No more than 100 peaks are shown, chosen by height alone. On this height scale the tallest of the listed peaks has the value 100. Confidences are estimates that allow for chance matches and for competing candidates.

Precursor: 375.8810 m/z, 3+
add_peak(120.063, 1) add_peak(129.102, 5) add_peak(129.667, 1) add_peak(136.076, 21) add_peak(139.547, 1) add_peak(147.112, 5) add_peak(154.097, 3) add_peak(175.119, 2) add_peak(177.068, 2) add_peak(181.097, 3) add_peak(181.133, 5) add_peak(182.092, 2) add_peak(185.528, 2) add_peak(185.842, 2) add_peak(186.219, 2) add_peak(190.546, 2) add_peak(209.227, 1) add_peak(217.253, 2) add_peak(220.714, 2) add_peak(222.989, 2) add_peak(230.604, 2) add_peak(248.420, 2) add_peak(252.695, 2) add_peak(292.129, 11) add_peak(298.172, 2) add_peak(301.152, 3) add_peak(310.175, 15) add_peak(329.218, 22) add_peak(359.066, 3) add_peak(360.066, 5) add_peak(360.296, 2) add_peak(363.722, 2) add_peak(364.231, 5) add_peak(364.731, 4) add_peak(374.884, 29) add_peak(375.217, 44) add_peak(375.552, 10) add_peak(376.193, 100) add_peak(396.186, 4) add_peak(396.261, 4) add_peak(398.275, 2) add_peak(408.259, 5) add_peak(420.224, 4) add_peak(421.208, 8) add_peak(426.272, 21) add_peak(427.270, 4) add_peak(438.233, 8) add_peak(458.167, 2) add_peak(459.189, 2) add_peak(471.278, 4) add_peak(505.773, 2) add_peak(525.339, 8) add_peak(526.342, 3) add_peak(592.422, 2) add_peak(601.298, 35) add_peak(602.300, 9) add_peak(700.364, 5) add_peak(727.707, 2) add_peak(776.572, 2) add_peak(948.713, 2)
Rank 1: KSLPVYQYK, 99%
Molecular formula: C54H84N12O14 | Mass error: -1.6 ppm | Share of listed intensity explained: 41% | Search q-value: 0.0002 | Protein: Pre-mRNA-splicing factor ATP-dependent RNA helicase-like protein cdc28 (cdc28, Q10752) | Protein positions: 416-424 | Neutral mass: 1124.621 Da
Ions assigned: {"147.11": "y(1)", "310.18": "y(2)", "438.23": "y(3)", "601.30": "y(4)", "301.15": "y(4)++", "700.36": "y(5)", "329.22": "b(3)", "426.27": "b(4)", "525.34": "b(5)", "129.10": "y(1)-H2O", "420.22": "y(3)-H2O", "421.21": "y(3)-NH3", "408.26": "b(4)-H2O", "398.28": "a(4)", "292.13": "int. YQ", "136.08": "immonium Y", "526.34": "b(5) M+1", "602.30": "y(4) M+1"}

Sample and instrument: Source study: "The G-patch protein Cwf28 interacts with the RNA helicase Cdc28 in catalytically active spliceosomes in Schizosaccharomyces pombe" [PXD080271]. The sample is from Schizosaccharomyces pombe. Sample conditions: strain: h- cwf28-TAP::KanMX4; genotype: Cwf28 C-terminally TAP-tagged; material: tandem affinity purification eluate from cells; treatment: bait: Cwf28-TAP; medium: YE + 5S, 32 °C; extract: tandem affinity purification, tryptic digest. The proteins were cleaved with trypsin. Recorded with HCD fragmentation (instrument: LTQ Orbitrap Elite).